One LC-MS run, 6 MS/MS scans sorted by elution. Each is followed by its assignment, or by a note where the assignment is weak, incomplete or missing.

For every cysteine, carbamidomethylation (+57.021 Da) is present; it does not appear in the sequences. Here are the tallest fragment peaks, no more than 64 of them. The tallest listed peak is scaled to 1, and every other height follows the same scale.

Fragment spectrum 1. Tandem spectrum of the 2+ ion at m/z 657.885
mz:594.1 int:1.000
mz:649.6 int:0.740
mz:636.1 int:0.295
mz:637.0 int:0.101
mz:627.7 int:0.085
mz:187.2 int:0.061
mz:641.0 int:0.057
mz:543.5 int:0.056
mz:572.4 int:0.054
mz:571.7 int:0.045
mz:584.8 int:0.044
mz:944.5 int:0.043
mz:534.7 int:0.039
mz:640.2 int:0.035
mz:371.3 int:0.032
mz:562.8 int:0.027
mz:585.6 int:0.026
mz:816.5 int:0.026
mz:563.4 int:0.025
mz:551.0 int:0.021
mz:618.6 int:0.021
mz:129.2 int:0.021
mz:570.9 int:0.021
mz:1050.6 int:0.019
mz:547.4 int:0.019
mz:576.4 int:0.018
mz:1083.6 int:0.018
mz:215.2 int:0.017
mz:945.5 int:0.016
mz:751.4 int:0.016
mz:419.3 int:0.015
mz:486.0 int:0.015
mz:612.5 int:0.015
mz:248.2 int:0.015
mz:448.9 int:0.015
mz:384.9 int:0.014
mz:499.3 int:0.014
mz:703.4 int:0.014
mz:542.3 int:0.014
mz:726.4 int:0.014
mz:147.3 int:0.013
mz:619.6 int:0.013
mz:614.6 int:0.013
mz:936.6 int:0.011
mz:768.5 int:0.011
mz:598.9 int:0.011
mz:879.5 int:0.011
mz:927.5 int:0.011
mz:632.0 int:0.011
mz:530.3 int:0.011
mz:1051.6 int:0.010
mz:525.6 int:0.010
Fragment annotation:
mz,ion
816.5,y7
944.5,y8 +Q
551.0,y9++ +R
371.3,b3 +TLR
584.8,b10++
129.2,y1-H2O
187.2,a2
945.5,y8 iso1
Leading candidate: TLRQIRQGNTK
Probability correct: 99%
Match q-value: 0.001

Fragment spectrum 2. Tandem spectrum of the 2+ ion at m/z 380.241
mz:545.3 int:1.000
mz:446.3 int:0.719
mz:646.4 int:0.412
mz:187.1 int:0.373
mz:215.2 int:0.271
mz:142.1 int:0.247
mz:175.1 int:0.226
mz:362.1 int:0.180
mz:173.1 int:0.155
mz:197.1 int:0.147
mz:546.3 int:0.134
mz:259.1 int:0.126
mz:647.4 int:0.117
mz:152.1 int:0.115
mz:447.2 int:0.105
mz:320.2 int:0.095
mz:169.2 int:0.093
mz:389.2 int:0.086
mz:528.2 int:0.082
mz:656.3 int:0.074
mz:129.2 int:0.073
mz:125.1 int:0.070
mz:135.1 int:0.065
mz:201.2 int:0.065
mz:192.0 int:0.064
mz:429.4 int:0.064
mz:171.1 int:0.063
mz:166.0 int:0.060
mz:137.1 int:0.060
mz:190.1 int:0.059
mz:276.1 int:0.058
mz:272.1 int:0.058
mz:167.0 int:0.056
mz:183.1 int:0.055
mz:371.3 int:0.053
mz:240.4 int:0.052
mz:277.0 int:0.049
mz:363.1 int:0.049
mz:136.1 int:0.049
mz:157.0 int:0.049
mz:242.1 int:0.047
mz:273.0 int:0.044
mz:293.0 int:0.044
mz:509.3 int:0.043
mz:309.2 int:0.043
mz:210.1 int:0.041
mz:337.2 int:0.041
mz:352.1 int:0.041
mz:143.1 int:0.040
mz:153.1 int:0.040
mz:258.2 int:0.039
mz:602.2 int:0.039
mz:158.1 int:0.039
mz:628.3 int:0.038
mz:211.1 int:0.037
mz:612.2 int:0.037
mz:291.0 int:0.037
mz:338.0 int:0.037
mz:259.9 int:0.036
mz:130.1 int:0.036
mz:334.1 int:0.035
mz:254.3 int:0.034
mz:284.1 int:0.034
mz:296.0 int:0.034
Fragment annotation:
mz,ion
175.1,y1 +R
276.1,y2 +T
389.2,y3 +L
446.3,y4 +G
545.3,y5 +V
646.4,y6 +T
215.2,b2 +LT
258.2,y2-H2O
259.1,y2-NH3
528.2,y5-NH3
628.3,y6-H2O
197.1,b2-H2O
187.1,a2
447.2,y4 iso1
546.3,y5 iso1
647.4,y6 iso1
Leading candidate: LTVGLTR
Probability correct: 95%
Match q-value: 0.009

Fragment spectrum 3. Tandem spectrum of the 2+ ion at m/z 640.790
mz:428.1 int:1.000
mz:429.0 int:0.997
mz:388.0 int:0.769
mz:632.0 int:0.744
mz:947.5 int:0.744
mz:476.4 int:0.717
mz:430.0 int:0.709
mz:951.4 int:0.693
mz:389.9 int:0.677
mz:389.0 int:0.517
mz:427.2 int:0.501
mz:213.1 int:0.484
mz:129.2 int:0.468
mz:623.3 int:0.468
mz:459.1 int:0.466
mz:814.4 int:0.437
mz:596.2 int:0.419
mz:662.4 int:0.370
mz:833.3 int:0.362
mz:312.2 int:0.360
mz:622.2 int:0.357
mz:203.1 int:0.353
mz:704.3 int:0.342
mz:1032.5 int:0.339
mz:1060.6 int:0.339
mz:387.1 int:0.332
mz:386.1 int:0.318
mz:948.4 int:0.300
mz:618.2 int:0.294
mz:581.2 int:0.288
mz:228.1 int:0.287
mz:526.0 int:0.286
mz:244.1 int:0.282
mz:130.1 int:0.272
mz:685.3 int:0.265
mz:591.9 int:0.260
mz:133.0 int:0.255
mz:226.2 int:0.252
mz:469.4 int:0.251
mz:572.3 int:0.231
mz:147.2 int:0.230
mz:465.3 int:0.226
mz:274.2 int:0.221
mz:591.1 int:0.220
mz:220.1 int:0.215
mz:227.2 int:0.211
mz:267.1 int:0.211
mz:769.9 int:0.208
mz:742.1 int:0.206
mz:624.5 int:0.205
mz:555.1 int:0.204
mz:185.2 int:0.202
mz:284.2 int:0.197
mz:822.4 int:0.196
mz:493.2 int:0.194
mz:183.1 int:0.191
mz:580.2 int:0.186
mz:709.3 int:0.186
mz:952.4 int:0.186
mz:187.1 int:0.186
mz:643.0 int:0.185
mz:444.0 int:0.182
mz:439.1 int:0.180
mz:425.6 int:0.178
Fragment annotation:
mz,ion
591.1,y4
704.3,y5 +L
187.1,b2 +SV
274.2,b3 +S
476.4,y3 or b5
632.0,precursor-H2O++
Leading candidate: SVSSDTLDFYF
Probability correct: 75%

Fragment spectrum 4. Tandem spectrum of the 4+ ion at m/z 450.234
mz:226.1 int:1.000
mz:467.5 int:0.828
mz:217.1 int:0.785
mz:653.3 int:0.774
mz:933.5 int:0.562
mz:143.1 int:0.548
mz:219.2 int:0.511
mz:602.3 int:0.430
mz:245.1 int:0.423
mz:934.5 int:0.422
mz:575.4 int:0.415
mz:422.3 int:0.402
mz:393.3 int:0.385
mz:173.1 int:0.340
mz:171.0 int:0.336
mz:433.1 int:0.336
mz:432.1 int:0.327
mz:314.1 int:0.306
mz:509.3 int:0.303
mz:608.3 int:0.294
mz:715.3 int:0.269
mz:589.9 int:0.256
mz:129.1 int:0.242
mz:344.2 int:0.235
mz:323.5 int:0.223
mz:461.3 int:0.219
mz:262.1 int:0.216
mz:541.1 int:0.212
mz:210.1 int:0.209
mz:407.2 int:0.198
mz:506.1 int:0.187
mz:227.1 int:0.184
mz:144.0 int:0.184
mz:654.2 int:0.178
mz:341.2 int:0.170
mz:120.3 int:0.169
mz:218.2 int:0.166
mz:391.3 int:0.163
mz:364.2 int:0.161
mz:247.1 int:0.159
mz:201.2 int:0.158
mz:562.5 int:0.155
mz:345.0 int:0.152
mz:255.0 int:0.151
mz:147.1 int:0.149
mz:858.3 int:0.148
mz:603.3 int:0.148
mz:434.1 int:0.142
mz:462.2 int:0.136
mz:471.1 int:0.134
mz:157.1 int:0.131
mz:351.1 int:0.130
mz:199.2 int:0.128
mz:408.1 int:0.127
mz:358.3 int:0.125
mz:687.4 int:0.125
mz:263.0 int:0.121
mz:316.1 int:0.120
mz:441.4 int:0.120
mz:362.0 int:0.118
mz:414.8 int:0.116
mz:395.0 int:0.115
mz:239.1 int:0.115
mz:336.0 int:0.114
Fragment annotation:
mz,ion
262.1,y2 +SR
422.3,y3 +C
509.3,y4 +S
858.3,y7 +DFS
362.0,y9+++ +PK
341.2,b3 +ALR
171.0,b3++
715.3,b6 +FNL
358.3,b6++
407.2,b7++ +P
157.1,a2 or y1-H2O
245.1,b4++ or y2-NH3
602.3,b5 or b10++
120.3,Imm-F
Leading candidate: ALRFNLPKDFSSCSR
Probability correct: 90%
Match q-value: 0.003
Species: Sus scrofa

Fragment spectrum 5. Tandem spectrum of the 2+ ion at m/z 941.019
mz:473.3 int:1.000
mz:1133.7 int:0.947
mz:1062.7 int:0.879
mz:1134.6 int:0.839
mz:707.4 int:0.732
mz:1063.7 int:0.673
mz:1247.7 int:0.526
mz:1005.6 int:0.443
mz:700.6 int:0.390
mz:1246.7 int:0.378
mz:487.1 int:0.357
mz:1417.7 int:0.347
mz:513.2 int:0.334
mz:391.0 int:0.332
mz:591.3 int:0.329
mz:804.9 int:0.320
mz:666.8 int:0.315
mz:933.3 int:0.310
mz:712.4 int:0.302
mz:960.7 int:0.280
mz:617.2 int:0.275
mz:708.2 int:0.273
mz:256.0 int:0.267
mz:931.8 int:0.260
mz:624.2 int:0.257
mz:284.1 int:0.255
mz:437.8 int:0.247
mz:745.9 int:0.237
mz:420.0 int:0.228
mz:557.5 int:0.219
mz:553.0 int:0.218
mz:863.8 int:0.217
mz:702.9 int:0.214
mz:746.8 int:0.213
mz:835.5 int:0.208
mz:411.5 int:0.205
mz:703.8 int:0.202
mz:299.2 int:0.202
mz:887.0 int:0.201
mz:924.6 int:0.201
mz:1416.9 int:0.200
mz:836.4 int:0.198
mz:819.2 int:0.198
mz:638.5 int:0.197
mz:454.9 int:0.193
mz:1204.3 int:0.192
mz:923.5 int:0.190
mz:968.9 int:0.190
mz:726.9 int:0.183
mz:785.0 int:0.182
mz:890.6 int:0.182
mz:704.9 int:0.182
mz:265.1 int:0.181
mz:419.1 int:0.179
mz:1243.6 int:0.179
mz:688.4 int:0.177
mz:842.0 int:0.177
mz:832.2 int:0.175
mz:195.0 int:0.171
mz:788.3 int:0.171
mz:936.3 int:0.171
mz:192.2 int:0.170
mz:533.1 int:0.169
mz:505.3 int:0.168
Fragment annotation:
mz,ion
473.3,y4
707.4,y6 +PH
835.5,y7 +Q
1005.6,y9 +GI
1062.7,y10 +G
1133.7,y11 +A
1246.7,y12 +L
1416.9,y14 +GL
284.1,b3-H2O
708.2,y6 iso1
1063.7,y10 iso1
1134.6,y11 iso1
Leading candidate: ISTYGLLAGGIQPHPQTK
Probability correct: 98%
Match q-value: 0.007

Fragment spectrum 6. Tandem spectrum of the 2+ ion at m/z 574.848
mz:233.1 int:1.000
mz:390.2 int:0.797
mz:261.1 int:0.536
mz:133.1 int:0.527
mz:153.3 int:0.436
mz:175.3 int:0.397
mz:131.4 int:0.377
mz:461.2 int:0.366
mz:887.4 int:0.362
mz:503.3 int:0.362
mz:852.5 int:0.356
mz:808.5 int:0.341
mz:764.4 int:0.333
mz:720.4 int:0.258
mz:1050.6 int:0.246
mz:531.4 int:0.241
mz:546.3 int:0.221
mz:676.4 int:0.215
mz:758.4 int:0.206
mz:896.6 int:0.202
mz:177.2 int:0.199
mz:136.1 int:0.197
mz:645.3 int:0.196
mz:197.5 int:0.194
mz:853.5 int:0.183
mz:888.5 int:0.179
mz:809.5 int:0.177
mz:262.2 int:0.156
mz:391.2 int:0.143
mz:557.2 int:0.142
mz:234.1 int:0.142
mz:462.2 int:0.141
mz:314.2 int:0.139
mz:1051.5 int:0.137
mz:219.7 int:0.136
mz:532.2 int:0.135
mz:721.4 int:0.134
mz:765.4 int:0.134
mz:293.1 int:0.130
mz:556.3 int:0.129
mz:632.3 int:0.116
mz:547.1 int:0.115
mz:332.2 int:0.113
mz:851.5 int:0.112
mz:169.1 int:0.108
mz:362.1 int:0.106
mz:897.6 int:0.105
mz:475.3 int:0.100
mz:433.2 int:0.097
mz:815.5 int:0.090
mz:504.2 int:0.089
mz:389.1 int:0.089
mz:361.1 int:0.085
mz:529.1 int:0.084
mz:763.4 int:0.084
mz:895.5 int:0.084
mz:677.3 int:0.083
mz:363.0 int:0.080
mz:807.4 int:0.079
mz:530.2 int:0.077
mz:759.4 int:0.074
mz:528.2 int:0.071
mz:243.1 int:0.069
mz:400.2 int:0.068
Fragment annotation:
mz,ion
262.2,y2 +SR
390.2,y3 +K
261.1,b2 +LF
332.2,b3 +A
461.2,b4 +E
759.4,b7 +AVK
887.4,b8 +K
400.2,y7-H2O++
243.1,b2-H2O
314.2,b3-H2O
233.1,a2
433.2,a4
391.2,y3 iso1
462.2,b4 iso1
Leading candidate: LFAEAVKKSR
Probability correct: 70%

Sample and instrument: organism=Sus scrofa domesticus. Sample details: strain: Duroc; material: seminal plasma extracellular vesicles; method: nano-LC C18, Orbitrap Fusion Lumos, positive mode, data-dependent acquisition. The protease here was trypsin. The data were collected using HCD fragmentation. Low-resolution MS/MS; allow 0.5 m/z on fragment masses.